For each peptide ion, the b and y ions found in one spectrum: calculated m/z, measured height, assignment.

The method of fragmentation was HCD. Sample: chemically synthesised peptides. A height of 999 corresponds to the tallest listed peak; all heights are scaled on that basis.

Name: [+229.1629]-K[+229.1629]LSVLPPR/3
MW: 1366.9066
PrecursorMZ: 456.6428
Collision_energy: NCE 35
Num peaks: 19
175.119 310 y1
185.116 10 y3 2+
272.172 50 y2
294.218 180 b1 2+
350.760 110 b2 2+
369.224 280 y3
394.276 490 b3 2+
443.810 859 b4 2+
482.309 150 y4
500.352 999 b5 2+
548.878 30 b6 2+
581.377 100 y5
587.428 30 b1
668.409 190 y6
700.512 10 b2
781.493 180 y7
787.544 40 b3
886.613 60 b4
999.697 50 b5

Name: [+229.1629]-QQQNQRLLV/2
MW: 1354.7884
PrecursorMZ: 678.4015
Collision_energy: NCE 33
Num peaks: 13
231.170 125 y2
358.229 479 b1
486.287 239 b2
500.355 83 y4
506.778 874 b6 2+
563.320 416 b7 2+
614.346 239 b3
619.862 999 b8 2+
728.389 187 b4
742.457 104 y6
856.447 104 b5
870.516 135 y7
998.574 323 y8

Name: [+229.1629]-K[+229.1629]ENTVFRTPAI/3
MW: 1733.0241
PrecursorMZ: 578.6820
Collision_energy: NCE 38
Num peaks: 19
132.102 135 y1
203.139 104 y2
294.218 219 b1 2+
300.192 520 y3
358.739 603 b2 2+
401.239 125 y4
415.760 416 b3 2+
466.284 666 b4 2+
515.818 999 b5 2+
557.341 94 y5
587.428 62 b1
589.353 489 b6 2+
667.403 83 b7 2+
704.409 302 y6
766.453 73 b9 2+
803.477 208 y7
904.525 156 y8
1018.568 177 y9
1147.611 135 y10